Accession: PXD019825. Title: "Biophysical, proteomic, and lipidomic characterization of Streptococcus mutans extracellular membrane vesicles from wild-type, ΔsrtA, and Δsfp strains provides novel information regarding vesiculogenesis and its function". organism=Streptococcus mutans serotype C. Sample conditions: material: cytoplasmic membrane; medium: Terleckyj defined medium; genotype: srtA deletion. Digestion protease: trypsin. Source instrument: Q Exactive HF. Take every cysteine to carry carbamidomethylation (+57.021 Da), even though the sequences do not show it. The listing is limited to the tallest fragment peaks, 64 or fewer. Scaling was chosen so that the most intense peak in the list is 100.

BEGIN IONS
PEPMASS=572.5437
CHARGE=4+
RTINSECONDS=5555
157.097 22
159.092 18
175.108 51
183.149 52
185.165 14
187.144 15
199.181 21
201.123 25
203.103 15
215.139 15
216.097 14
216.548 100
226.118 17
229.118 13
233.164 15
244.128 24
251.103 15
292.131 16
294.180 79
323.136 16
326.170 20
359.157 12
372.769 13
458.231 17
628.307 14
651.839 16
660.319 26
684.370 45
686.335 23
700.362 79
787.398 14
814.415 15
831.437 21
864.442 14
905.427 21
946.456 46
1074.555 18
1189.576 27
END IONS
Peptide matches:
- TTDDKVIDPLDKDFSGFVFK | confident
Calculated mass: 2286.1420 Da
Mass error: +1.6 ppm
Explained intensity: 52%
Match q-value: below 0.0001
Protein: Peptide chain release factor 3 (prfC, Q8DV91)
Location: 272-291
Ion assignments: a2+ at 175.108; internal-ID-CO at 201.123; b2+ at 203.103; internal-ID at 229.118; internal-DK at 244.128; y2+ at 294.180; internal-IDP at 326.170; y11++ at 651.839; b6+ at 660.319; y6+ at 684.370; y12++ at 700.362; y14++ at 814.415; y7+ at 831.437; y8+ at 946.456; y9+ at 1074.555; y10+ at 1189.576